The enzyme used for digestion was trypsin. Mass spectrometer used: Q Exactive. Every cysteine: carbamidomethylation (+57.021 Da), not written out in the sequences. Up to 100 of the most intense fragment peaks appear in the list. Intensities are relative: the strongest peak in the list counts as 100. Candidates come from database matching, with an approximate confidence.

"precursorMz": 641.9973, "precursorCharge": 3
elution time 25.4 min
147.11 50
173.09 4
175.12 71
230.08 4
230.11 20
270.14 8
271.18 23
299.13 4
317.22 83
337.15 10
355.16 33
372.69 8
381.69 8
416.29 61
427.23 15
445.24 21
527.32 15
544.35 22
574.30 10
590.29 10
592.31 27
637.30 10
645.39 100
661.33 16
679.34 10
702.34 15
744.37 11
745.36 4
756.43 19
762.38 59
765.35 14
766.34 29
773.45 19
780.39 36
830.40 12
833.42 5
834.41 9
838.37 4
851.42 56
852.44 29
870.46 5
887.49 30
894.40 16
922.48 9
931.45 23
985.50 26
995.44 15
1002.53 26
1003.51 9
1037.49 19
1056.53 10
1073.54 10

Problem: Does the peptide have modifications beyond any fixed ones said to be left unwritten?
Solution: The answer is no.

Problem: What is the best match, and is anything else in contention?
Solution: KSQTFSTAADNQTQVGIK (99%)

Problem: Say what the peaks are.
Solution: 147.11 (y1), 317.22 (y3), 416.29 (y4), 544.35 (y5), 645.39 (y6), 773.45 (y7), 887.49 (y8), 1002.53 (y9), 445.24 (b4), 592.31 (b5), 679.34 (b6), 780.39 (b7), 851.42 (b8), 922.48 (b9), 1037.49 (b10), 527.32 (y5-NH3), 756.43 (y7-NH3), 870.46 (y8-NH3), 985.50 (y9-NH3), 1056.53 (y10-NH3), 427.23 (b4-H2O), 574.30 (b5-H2O), 661.33 (b6-H2O), 762.38 (b7-H2O), 381.69 (b7-H2O++), 833.42 (b8-H2O), 173.09 (internal TA), 230.08 (internal DN), 230.11 (internal QT)
Further peaks fit a co-eluting peptide: SSLTQEVM(+15.99)SER (2+, m/z 641.80): 175.12 (y1), 637.30 (y5), 766.34 (y6), 894.40 (y7), 995.44 (y8)